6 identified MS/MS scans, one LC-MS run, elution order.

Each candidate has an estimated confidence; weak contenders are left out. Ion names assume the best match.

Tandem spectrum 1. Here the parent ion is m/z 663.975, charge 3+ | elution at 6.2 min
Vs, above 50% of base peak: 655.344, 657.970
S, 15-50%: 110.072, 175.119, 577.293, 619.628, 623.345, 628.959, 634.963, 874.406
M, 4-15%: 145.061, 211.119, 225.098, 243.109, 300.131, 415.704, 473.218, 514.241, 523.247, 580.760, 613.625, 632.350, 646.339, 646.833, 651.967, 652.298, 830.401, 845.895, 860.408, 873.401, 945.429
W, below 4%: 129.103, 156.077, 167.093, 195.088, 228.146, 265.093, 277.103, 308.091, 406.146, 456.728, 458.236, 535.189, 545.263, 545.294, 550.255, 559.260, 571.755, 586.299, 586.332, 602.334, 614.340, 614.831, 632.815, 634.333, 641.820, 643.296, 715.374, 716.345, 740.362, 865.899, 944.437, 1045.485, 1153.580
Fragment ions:
y2 +HS 243.109
y3 +G 300.131
y8 873.401
y9 +A 944.437
y10 +T 1045.485
y10 2+ 523.247
y11 2+ +D 580.760
b2 +AR 228.146
b4 +ET 458.236
b5 +K 586.332
b6 +E 715.374
b7 +D 830.401
b7 2+ 415.704
b8 +D 945.429
b8 2+ 473.218
b10 2+ +TA 559.260
b13 2+ +GTR 716.345
b15 2+ +MQ 845.895
b16 2+ +G 874.406
y2-H2O 225.098
y10-H2O 2+ 514.241
y11-H2O 2+ 571.755
b2-NH3 211.119
b10-H2O 2+ 550.255
b16-NH3 2+ 865.899
precursor-H2O 3+ 657.970
H immonium 110.072
First choice: ARETKEDDTAGTRMQGHS (secure)
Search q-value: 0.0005

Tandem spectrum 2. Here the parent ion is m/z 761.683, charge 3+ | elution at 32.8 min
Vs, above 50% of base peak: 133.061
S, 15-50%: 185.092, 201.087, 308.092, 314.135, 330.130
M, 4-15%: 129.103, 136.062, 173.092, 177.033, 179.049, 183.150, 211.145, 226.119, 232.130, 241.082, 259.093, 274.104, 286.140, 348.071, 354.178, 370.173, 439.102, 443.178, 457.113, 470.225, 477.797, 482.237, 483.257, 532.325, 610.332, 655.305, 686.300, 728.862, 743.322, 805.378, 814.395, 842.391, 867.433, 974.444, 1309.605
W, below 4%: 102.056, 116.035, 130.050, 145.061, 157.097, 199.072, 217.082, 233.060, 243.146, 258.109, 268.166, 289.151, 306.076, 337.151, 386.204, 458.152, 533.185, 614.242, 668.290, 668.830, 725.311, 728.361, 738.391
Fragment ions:
y1 +N 133.061
y2 +V 232.130
y3 +G 289.151
y10 974.444
b2 +(+42.01)-AA 185.092
b3 +E 314.135
b4 +E 443.178
b6 +PQ 668.290
b11 1309.605
b11 2+ 655.305
y1-NH3 116.035
a2 157.097
a3 286.140
PLG internal 268.166
SEG internal 274.104
AEE internal 330.130
PQQ internal 354.178
KQE internal 386.204
PLGSD internal 470.225
PQQQ internal 482.237
KQEP internal 483.257
PQQQK internal 610.332
PQQQKQ internal 738.391
E immonium 102.056
First choice: (+42.01)-AAEEPQQQKQEPLGSDSEGVN (probable)
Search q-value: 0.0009

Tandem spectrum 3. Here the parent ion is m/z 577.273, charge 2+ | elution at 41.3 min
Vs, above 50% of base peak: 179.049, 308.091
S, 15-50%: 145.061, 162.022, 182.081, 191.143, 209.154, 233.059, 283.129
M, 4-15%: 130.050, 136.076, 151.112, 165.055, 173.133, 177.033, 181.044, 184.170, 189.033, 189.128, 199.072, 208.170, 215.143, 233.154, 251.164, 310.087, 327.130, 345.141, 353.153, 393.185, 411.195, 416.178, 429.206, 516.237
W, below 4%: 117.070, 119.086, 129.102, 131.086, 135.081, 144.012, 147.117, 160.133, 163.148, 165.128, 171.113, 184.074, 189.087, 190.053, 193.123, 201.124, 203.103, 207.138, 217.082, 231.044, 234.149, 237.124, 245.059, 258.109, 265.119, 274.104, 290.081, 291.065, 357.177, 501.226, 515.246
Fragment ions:
y1 +Y 182.081
y2 +T 283.129
b2 +DT 217.082
b3 +Q 345.141
b4 +A 416.178
b5 +V 515.246
y2-H2O 265.119
b2-H2O 199.072
b3-H2O 327.130
a2 189.087
Y immonium 136.076
First choice: DTQAVADAVTY (probable)
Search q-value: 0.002

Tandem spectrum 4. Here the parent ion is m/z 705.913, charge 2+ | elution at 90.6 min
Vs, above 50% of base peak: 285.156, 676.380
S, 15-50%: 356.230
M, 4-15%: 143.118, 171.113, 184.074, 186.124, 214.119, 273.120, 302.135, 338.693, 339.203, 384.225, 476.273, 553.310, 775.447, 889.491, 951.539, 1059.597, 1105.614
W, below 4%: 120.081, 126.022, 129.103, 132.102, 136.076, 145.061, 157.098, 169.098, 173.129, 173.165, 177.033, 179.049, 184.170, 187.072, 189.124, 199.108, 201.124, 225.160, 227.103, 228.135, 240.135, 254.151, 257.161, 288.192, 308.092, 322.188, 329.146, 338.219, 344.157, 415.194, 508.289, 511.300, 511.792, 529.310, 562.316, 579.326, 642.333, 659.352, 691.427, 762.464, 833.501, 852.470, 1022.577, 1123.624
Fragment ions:
y1 +L 132.102
y2 +G 189.124
y3 +V 288.192
b2 +SG 145.061
b3 +Q 273.120
b4 +A 344.157
b5 +A 415.194
b7 +AR 642.333
b9 +PL 852.470
b10 +V 951.539
b10 2+ 476.273
b11 +A 1022.577
b11 2+ 511.792
b12 +T 1123.624
b12 2+ 562.316
y2-H2O 171.113
b12-H2O 1105.614
b12-H2O 2+ 553.310
First choice: SGQAAARPLVATVGL (probable)
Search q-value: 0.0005

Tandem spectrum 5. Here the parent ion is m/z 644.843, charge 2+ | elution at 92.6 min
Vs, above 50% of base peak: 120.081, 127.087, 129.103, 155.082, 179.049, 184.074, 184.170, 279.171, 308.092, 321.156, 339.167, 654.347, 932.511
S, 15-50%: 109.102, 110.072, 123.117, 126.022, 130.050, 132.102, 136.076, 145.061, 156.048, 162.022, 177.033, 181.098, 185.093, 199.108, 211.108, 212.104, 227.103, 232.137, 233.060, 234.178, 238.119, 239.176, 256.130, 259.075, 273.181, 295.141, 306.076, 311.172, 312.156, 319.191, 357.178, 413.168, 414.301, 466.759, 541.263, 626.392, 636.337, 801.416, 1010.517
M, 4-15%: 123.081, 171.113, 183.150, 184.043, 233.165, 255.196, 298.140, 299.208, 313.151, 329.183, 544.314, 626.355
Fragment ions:
y1 +L 132.102
y2 +F 279.171
y8 932.511
y8 2+ 466.759
b2 +GP 155.082
b3 +T 256.130
b4 +T 357.178
b10 1010.517
b3-H2O 238.119
b4-H2O 339.167
a2 127.087
a4 329.183
precursor-NH3 2+ 636.337
PEA internal 298.140
PEAD internal 413.168
PEADK internal 541.263
PEADKI internal 654.347
F immonium 120.081
First choice: GPTTPEADKIFL (probable)
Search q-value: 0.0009

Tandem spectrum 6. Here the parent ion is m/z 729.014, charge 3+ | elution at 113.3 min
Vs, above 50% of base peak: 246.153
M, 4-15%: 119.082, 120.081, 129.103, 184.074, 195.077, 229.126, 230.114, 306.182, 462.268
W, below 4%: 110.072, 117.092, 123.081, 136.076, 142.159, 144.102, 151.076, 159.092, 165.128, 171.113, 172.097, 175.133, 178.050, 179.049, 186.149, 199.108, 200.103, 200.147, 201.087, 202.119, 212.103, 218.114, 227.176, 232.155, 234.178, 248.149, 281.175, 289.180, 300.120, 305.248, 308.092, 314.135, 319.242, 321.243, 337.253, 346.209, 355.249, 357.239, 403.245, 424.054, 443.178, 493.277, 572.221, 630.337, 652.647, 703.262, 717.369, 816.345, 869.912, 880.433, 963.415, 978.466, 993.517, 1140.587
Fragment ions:
y2 +QA 218.114
y3 +K 346.209
y4 +F 493.277
y5 +H 630.337
y6 +S 717.369
y7 +Y 880.433
y8 +I 993.517
y9 +F 1140.587
y16 2+ 978.466
y16 3+ 652.647
b2 +TQ 230.114
y2-H2O 200.103
y2-NH3 201.087
b2-H2O 212.103
a2 202.119
H immonium 110.072
F immonium 120.081
Y immonium 136.076
First choice: TQPTDEEMLFIYSHFKQA (secure)
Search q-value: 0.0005

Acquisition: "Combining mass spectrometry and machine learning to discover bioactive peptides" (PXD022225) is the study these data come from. The sample under study is from Mus musculus. Experimental condition: material: liver; strain: C57BL/KS; genotype: Lepr db/+; health: lean control; time: age 15 weeks. No protease was added before measurement. Fragmentation type: HCD.